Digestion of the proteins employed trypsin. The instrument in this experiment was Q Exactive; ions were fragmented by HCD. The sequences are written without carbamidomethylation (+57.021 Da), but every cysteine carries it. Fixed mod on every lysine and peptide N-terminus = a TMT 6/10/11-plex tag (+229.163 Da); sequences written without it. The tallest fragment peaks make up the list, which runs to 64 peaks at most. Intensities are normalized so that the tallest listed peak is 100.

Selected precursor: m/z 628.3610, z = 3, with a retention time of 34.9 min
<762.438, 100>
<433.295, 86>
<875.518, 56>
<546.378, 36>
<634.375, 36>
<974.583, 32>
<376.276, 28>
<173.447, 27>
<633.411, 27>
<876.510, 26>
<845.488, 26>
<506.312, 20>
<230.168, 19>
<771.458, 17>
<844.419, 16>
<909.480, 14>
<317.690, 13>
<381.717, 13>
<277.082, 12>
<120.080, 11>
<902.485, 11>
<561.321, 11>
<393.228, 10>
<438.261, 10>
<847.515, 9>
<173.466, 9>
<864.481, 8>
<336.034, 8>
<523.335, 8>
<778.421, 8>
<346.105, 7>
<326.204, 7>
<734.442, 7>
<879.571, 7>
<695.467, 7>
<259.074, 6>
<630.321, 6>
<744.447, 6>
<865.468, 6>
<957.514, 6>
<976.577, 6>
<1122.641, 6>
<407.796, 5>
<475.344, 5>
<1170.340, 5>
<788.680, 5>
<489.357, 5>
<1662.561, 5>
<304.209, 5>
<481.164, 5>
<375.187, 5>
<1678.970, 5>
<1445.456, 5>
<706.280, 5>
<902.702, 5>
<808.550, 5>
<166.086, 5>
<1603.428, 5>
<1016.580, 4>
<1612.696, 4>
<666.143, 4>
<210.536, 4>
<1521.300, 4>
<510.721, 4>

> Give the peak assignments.
376.28 is y1, 433.30 is y2, 546.38 is y3, 633.41 is y4, 909.48 is y6, 561.32 is y8^2, 393.23 is b1, 506.31 is b2, 634.38 is b3, 762.44 is b4, 875.52 is b5, 974.58 is b6, 744.45 is y5-H2O, 845.49 is y6-CH4SO, 734.44 is a4, 847.52 is a5, 259.07 is int(M[Oxidation]E-H2O), 277.08 is int(M[Oxidation]E), 230.17 is whole tag

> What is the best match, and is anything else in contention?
{"YLQQLVM[Oxidation]ESLGK": "secure, 99%"}

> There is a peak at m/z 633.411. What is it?
Ion: y4. m/z: 633.411. Corresponds to the last 4 residues (SLGK), charge 1+.

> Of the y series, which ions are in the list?
y1, y2, y3, y4, y6 and y8.

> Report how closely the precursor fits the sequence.
Taking 628.3619 as the calculated m/z, the error equals -1.5 ppm.